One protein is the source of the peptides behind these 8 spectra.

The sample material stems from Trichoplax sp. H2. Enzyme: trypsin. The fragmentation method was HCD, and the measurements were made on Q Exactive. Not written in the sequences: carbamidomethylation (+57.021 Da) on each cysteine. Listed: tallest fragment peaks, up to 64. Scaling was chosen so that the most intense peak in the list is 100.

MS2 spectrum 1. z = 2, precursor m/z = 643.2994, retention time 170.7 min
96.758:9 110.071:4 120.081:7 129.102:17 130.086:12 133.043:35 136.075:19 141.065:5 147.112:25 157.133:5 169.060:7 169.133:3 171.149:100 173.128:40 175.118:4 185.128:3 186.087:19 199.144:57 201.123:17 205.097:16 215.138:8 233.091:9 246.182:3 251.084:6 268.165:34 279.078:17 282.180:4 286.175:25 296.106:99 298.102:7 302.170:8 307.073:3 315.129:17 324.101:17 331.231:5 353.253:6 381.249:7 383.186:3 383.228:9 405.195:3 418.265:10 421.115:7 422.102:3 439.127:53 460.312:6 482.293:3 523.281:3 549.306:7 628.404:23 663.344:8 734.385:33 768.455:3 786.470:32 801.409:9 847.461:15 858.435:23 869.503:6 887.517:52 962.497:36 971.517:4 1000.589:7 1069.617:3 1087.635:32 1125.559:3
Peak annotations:
- y1-H2O, 129.10
- y1-NH3, 130.09
- a1, 133.04
- imm. Y, 136.08
- y1, 147.11
- a2, 296.11
- b2, 324.10
- y3, 331.23
- y4, 418.27
- b3-H2O, 421.12
- b3, 439.13
- y5, 549.31
- y6, 663.34
- y7, 734.39
- y8, 847.46
- y9, 962.50
- y10, 1125.56
Peptide call: CYDIANMSAIK, secure, 99%
Probable co-eluting peptide: ANEIGPWIEEK/2 at m/z 643.33, with b2 186.09, b3 315.13, y3 405.20, y6 801.41, y7 858.44, y8 971.52

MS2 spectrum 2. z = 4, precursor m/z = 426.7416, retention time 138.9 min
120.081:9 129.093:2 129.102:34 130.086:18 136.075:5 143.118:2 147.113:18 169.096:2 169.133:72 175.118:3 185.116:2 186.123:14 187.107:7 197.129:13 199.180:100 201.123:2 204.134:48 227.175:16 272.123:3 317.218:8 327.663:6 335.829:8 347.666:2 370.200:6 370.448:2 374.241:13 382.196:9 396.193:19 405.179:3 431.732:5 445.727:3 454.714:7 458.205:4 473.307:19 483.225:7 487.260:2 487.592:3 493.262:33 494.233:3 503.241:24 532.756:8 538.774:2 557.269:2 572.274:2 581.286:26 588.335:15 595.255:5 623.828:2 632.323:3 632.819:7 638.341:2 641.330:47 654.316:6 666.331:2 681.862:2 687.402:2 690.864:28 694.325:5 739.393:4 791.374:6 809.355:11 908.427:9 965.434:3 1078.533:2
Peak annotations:
- y1-H2O, 129.10
- y1-NH3, 130.09
- y1, 147.11
- PV-CO internal, 169.13
- y2-H2O, 186.12
- y2-NH3, 187.11
- PV internal, 197.13
- a2, 199.18
- y2, 204.13
- b2, 227.18
- DVG internal, 272.12
- y3, 317.22
- y14++++, 370.20
- y14++++ iso1, 370.45
- y4, 374.24
- y5, 473.31
- y14+++, 493.26
- y6, 588.34
- y12-H2O++, 632.32
- y12-NH3++, 632.82
- y12++, 641.33
- PVGERD internal, 654.32
- y13-H2O++, 681.86
- y7, 687.40
- y13++, 690.86
- y14++, 739.39
Peptide call: LLPVGERDHVDVGIGK, secure, 99%

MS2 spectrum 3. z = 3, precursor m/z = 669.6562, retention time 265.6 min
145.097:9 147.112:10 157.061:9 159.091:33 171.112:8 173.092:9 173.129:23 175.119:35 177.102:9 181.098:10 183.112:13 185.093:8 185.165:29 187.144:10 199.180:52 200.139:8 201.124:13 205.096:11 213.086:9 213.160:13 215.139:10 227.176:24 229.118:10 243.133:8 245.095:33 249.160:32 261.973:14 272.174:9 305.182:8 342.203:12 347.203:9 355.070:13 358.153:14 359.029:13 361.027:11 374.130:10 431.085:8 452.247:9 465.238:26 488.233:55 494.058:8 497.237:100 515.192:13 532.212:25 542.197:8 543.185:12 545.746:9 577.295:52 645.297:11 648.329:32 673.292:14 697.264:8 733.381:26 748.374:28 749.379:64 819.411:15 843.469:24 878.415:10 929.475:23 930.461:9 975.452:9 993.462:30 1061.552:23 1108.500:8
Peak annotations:
- TA-CO internal, 145.10
- imm. W, 159.09
- TA internal, 173.09
- y1, 175.12
- DP-CO internal, 185.09
- II-CO internal, 199.18
- ID-CO internal, 201.12
- DP internal, 213.09
- II internal, 227.18
- ID internal, 229.12
- PM[Oxidation] internal, 245.10
- IID internal, 342.20
- y3, 347.20
- NGW internal, 358.15
- b4, 374.13
- y9-CH4SO++, 465.24
- y9-H2O++, 488.23
- y9++, 497.24
- b5-H2O, 542.20
- b5-NH3, 543.19
- y10-H2O++, 545.75
- y5, 577.30
- a6, 645.30
- y6, 648.33
- b6, 673.29
- y7, 749.38
- y8-H2O, 878.42
- y9-H2O, 975.45
- y9, 993.46
- y10, 1108.50
Peptide call: SDNGWIIIDPM[Oxidation]TATETAR, secure, 99%

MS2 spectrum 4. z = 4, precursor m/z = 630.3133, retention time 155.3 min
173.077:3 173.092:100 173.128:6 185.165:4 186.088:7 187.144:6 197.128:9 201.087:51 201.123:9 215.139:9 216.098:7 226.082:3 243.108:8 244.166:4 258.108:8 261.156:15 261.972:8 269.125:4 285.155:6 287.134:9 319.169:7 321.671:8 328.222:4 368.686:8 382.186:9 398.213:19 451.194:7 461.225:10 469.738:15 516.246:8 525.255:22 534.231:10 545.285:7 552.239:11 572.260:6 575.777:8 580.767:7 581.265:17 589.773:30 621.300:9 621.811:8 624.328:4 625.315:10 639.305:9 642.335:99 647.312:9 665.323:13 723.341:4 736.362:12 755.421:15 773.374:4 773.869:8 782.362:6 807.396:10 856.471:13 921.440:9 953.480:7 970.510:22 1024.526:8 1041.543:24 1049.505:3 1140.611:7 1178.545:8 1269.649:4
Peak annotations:
- a2, 173.09
- AN internal, 186.09
- TI-CO internal, 187.14
- TI-H2O internal, 197.13
- b2, 201.09
- TI internal, 215.14
- NT internal, 216.10
- NQ internal, 243.11
- QE internal, 258.11
- y2, 261.16
- ANT-H2O internal, 269.13
- VAN internal, 285.16
- ANT internal, 287.13
- y5++, 321.67
- PFH internal, 382.19
- y3, 398.21
- PSEH internal, 451.19
- y4, 545.29
- PSEHT internal, 552.24
- y5-NH3, 625.32
- y5, 642.34
- PSEHTI internal, 665.32
- y6, 755.42
- y21+++, 773.37
- y7, 856.47
- y8-NH3, 953.48
- y8, 970.51
- y9-NH3, 1024.53
- y9, 1041.54
- y10, 1140.61
- y11, 1269.65
Peptide call: AEPSEHTIAANQEVANTLPFHNK, secure, 99%

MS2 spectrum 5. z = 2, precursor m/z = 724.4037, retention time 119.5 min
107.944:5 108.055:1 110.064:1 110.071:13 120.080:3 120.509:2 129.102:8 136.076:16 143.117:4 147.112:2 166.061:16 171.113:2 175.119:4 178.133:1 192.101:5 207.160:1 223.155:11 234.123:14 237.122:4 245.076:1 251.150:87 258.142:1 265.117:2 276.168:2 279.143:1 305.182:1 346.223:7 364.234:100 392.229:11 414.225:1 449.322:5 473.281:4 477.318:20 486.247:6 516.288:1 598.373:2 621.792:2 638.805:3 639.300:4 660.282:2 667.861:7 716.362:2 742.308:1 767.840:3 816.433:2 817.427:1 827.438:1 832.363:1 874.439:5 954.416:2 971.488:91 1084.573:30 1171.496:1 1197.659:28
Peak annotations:
- imm. H, 110.07
- y1, 175.12
- a2, 223.16
- b2, 251.15
- b3-H2O, 346.22
- b3, 364.23
- a4, 449.32
- y4, 473.28
- b4, 477.32
- y10++, 486.25
- y13++, 667.86
- y7, 716.36
- y9, 874.44
- y10, 971.49
- y11, 1084.57
- y12, 1197.66
Peptide call: IHILPGTGGEAQVR, secure, 99%

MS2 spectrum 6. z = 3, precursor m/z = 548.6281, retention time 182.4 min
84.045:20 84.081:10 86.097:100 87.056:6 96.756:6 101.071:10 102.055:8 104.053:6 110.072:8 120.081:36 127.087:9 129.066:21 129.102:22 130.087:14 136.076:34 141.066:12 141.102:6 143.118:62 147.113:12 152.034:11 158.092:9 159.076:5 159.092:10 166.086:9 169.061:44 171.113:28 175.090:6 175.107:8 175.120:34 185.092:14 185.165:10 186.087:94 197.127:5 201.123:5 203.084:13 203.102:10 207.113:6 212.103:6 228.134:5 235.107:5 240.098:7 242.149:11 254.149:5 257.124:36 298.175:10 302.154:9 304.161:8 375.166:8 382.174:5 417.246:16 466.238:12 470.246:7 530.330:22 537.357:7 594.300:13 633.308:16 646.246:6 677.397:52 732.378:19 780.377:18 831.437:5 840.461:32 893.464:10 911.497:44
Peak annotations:
- imm. L/I, 86.10
- imm. N, 87.06
- imm. M, 104.05
- imm. H, 110.07
- imm. Y, 136.08
- a2, 143.12
- y1-NH3, 158.09
- b2, 171.11
- y1, 175.12
- y3++, 207.11
- b3, 242.15
- VAM internal, 302.15
- y4, 470.25
- y5, 633.31
- y6, 732.38
- y7, 831.44
Peptide call: AVAMVLNNVVYGTHR, secure, 99%
Probable co-eluting peptide: GQAYFLLER/2 at m/z 548.79, with b2 186.09, b3 257.12, y2 304.16, y3 417.25, y4 530.33, y5 677.40, y6 840.46, y7 911.50

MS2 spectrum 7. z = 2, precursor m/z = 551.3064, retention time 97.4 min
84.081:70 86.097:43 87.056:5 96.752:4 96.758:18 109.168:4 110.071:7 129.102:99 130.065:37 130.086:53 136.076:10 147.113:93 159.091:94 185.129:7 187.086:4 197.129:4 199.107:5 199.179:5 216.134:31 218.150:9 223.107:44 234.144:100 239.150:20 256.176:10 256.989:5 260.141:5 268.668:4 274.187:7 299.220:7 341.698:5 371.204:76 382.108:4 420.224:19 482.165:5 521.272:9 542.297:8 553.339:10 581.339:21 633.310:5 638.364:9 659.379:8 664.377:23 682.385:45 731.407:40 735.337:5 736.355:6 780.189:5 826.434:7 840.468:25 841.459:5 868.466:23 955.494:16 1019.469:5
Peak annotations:
- imm. K-NH3, 84.08
- imm. L/I, 86.10
- y1-H2O, 129.10
- y1-NH3, 130.09
- y1, 147.11
- imm. W, 159.09
- y2-H2O, 216.13
- y2, 234.14
- b2-NH3, 239.15
- b2, 256.18
- b6++, 341.70
- b3, 371.20
- y3, 420.22
- y4, 521.27
- prec-H2O++, 542.30
- b5, 581.34
- b6-H2O, 664.38
- b6, 682.39
- y6, 731.41
- a7, 840.47
- b7, 868.47
- b8, 955.49
Peptide call: VRDPLTWSK, secure, 99%

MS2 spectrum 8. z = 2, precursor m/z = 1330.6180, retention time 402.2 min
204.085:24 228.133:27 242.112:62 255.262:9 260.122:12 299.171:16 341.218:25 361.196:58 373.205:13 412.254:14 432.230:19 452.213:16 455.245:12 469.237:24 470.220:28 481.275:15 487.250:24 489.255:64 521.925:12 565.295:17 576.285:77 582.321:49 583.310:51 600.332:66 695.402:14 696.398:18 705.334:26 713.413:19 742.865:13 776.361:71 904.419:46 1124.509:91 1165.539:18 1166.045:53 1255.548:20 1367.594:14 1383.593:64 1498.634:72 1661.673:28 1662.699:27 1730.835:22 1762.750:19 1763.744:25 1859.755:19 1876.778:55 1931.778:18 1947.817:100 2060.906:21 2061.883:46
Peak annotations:
- IN internal, 228.13
- b3-H2O, 242.11
- b3, 260.12
- AIN internal, 299.17
- INL internal, 341.22
- y2, 361.20
- b4, 373.21
- AINL internal, 412.25
- y3, 432.23
- b5-H2O, 469.24
- b5-NH3, 470.22
- b5, 487.25
- y4, 489.26
- y5, 576.29
- b6-H2O, 582.32
- b6-NH3, 583.31
- b6, 600.33
- b7-H2O, 695.40
- b7-NH3, 696.40
- y6, 705.33
- b7, 713.41
- y7, 776.36
- y8, 904.42
- y10, 1124.51
- y11, 1255.55
- y12, 1383.59
- y13, 1498.63
- y14, 1661.67
- y15, 1762.75
- y15 iso1, 1763.74
- y16-NH3, 1859.76
- y16, 1876.78
- y17, 1947.82
- y18, 2060.91
Peptide call: TSAINLLANTYDQMGYQAESGAWR, secure, 99%

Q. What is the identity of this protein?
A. Metallo-beta-lactamase domain-containing protein (TRIADDRAFT_37642, B3RTI2, Trichoplax adhaerens).

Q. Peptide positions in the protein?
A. AEPSEHTIAANQEVANTLPFHNK (4-26), CYDIANMSAIK (107-117), SDNGWIIIDPMTATETAR (118-135), LLPVGERDHVDVGIGK (225-240), VRDPLTWSK (316-324), AVAMVLNNVVYGTHR (475-489), TSAINLLANTYDQMGYQAESGAWR (505-528), IHILPGTGGEAQVR (663-676).

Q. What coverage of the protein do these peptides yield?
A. Out of 697 residues, 130; that is 19%.